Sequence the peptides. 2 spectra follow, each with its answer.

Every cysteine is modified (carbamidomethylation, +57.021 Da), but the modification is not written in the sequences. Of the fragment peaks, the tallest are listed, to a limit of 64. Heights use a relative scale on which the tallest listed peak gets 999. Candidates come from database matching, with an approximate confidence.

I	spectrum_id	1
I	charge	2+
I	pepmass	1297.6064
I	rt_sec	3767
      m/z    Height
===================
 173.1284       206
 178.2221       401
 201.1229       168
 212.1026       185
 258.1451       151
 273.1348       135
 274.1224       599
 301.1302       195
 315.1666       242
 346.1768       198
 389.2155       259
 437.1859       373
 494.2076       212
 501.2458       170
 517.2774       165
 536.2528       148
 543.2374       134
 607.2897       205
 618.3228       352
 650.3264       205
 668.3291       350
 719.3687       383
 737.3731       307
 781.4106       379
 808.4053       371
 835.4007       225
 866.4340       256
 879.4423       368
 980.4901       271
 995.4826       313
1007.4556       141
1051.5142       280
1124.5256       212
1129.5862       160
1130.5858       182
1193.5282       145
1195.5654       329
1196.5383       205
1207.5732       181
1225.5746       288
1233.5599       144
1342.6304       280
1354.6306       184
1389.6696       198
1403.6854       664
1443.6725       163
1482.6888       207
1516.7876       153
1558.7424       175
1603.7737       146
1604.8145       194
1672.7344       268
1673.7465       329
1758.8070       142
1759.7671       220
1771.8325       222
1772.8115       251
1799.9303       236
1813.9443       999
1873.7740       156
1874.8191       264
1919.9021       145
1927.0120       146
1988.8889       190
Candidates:
- LCYVALDFEQEM[Oxidation]ATVASSSSLEK [0.90]
Mods: oxidation on M12
Protein match: POTE ankyrin domain family member F (POTEF, A5A3E0)
Protein positions: 916-938
Interpreted peaks:
* 258.1451 = y2-H2O
* 274.1224 = b2
* 437.1859 = b3
* 494.2076 = int CYVA
* 536.2528 = b4
* 607.2897 = b5
* 650.3264 = y6
* 719.3687 = y7-H2O
* 737.3731 = y7
* 808.4053 = y8
* 835.4007 = b7
* 1874.8191 = y17
Apparently also in the isolation window: SLNWSSFVDNTFAEEFTTQNQK, charge 2, m/z 1297.10; its peaks: b2 201.1229, b3 315.1666, y3 389.2155, b4 501.2458, y5 618.3228, y7 866.4340, y8 995.4826, y9 1124.5256, y10 1195.5654, y11 1342.6304, y12 1443.6725, y14 1672.7344

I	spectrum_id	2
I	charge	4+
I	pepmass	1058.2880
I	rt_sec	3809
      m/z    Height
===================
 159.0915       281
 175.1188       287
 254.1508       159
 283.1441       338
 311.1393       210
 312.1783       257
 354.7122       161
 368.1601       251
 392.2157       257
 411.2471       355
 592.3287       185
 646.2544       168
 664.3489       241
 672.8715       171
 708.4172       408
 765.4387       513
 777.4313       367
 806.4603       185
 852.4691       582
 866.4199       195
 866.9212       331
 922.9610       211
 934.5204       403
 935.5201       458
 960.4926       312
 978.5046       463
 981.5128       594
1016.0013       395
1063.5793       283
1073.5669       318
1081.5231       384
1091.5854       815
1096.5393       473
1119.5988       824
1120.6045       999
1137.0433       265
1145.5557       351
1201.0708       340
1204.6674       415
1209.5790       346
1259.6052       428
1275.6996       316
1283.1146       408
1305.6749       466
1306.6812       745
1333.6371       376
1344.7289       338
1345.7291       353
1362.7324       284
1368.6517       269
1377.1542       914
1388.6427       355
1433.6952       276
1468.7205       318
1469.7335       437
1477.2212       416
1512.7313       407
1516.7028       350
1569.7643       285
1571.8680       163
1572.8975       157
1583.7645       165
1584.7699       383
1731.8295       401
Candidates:
- KYSVW[Oxidation]VGGSILASLSTFQQMWISKQEYDESGPSIVHR [0.90]
Mods: oxidation on W5
Interpreted peaks:
* 159.0915 = imm(W)
* 175.1188 = y1
* 312.1783 = y2
* 354.7122 = y6(2+)
* 411.2471 = y3
* 708.4172 = y6
* 765.4387 = y7
* 852.4691 = y8
* 866.4199 = y15(2+)
* 866.9212 = y15(2+) iso1
* 922.9610 = y16(2+)
* 981.5128 = y9
* 1016.0013 = y17(2+)
* 1081.5231 = y18(2+)
* 1096.5393 = y10
* 1137.0433 = y19-NH3(2+)
* 1145.5557 = y19(2+)
* 1201.0708 = y20-NH3(2+)
* 1209.5790 = y20(2+)
* 1259.6052 = y11
* 1283.1146 = y21(2+)
* 1333.6371 = y22(2+)
* 1368.6517 = y23-NH3(2+)
* 1377.1542 = y23(2+)
* 1388.6427 = y12
* 1433.6952 = y24(2+)
* 1477.2212 = y25(2+)
* 1512.7313 = y26(2+)
* 1516.7028 = y13
* 1731.8295 = y15

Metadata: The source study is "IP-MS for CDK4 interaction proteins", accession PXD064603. The sample was prepared from Homo sapiens. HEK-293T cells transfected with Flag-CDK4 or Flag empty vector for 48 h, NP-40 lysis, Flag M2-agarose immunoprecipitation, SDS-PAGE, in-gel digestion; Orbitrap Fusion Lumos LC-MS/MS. Conditions of this sample: strain: HEK-293T; material: cells; genotype: Flag-CDK4 overexpression; treatment: anti-Flag immunoprecipitation; time: 48 h after transfection; extract: Flag M2-agarose pull-down, SDS-PAGE. The peptides result from digestion with trypsin. The measurements used Orbitrap Fusion Lumos as the mass spectrometer and HCD for fragmentation.